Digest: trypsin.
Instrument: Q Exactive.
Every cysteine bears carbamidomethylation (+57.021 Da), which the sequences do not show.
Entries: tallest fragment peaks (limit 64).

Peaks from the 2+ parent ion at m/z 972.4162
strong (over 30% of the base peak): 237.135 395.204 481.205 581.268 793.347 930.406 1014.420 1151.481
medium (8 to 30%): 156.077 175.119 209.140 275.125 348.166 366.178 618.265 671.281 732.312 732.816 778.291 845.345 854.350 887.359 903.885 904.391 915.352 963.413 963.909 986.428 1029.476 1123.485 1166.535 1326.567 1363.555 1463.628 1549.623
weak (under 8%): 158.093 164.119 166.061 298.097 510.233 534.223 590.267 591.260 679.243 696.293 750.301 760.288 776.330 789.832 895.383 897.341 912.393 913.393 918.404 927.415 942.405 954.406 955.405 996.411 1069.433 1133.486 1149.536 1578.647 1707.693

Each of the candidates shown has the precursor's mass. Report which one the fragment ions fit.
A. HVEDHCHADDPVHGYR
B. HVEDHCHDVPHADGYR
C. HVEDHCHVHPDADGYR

Final answer: C, HVEDHCHVHPDADGYR. Match counts for b and y ions: 19 for A, 22 for B and 27 for C.

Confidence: secure
Matched peaks:
- y1-NH3, 158.093
- y1, 175.119
- a2, 209.140
- b2, 237.135
- internal-HC, 298.097
- b3-H2O, 348.166
- b3, 366.178
- y3, 395.204
- b4, 481.205
- y4, 510.233
- internal-HCHV, 534.223
- y5, 581.268
- a5, 590.267
- b5, 618.265
- y6, 696.293
- y12 2+, 732.312
- y12 2+ isotope, 732.816
- a6, 750.301
- b6-H2O, 760.288
- b6, 778.291
- y13 2+, 789.832
- y7, 793.347
- y14-H2O 2+, 845.345
- y14 2+, 854.350
- a7, 887.359
- b7-H2O, 897.341
- y15 2+, 903.885
- y15 2+ isotope, 904.391
- y8-H2O, 912.393
- y8-H2O isotope, 913.393
- b7, 915.352
- y8, 930.406
- precursor-H2O 2+, 963.413
- precursor-NH3 2+, 963.909
- a8, 986.428
- b8-H2O, 996.411
- b8, 1014.420
- y9, 1029.476
- a9, 1123.485
- b9, 1151.481
- y10, 1166.535
- y11, 1326.567
- b11, 1363.555
- y12, 1463.628
- b13, 1549.623
- y13, 1578.647
- y14, 1707.693